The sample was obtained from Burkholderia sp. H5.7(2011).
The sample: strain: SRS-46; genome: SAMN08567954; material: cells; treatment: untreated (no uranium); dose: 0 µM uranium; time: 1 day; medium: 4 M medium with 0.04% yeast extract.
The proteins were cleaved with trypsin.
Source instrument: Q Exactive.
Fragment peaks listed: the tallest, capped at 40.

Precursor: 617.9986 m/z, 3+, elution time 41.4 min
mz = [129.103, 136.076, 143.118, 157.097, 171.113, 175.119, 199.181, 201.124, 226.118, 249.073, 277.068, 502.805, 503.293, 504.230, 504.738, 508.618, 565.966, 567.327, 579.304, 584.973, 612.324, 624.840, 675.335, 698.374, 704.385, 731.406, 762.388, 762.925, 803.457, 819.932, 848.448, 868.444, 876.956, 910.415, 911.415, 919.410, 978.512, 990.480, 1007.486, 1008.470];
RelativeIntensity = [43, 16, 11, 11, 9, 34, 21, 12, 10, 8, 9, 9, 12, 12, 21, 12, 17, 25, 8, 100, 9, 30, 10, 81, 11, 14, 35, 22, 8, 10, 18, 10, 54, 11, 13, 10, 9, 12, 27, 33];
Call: VGGDKFDEAIVNYIRR
Est. probability: 0.99
Alternatives: none in contention
Chemical formula: C82H130N24O25 | Calculated monoisotopic mass: 1850.9639 Da | Precursor mass error: +5.4 ppm | Bond coverage: 9 of 15 | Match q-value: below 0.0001 | Neutral mass: 1850.974 Da
Fragment matches:
129.10 → a2
136.08 → imm(Y)
157.10 → b2
175.12 → y1
502.81 → y8^2
565.97 → y14^3
567.33 → y9^2
584.97 → y15^3
612.32 → precursor-NH3^3
624.84 → y10^2
698.37 → y11^2
704.39 → y5-NH3
803.46 → y6-NH3
819.93 → y13^2
848.45 → y14^2
868.44 → y15-NH3^2
876.96 → y15^2
919.41 → b9